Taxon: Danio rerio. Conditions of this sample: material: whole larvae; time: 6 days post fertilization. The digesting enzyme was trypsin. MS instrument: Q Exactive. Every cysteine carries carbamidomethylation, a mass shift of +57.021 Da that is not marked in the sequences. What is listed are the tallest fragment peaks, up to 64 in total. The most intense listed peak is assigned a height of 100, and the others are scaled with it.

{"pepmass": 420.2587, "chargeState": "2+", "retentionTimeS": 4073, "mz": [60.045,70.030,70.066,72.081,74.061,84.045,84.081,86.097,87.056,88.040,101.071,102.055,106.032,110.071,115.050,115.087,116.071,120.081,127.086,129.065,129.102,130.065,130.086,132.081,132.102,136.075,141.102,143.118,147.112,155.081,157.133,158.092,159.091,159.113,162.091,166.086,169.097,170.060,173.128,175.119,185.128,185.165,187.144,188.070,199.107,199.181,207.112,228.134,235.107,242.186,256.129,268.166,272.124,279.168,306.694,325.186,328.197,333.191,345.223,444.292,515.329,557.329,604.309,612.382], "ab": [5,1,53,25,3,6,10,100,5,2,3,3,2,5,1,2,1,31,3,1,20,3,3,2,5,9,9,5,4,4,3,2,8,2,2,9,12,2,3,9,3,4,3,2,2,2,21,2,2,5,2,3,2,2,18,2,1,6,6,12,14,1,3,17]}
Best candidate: GGLPAVGLR
Assignment confidence: firm
Formula: C37H66N12O10; Calculated monoisotopic mass: 838.5025 Da; Matched intensity: 57%; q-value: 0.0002; Protein match: Coatomer subunit alpha (copa, Q6DRK5); Location: 994-1002; Measured neutral mass: 838.503 Da
Assigned peaks:
y1 +R	175.119
y3 +GL	345.223
y4 +V	444.292
y5 +A	515.329
y6 +P	612.382
y6^2	306.694
b2 +GG	115.050
b3 +L	228.134
b4 +P	325.186
y1-NH3	158.092
y3-NH3	328.197
a2	87.056
int PA-CO	141.102
int PA	169.097
int GLP	268.166
immonium P	70.066
immonium V	72.081
immonium L/I	86.097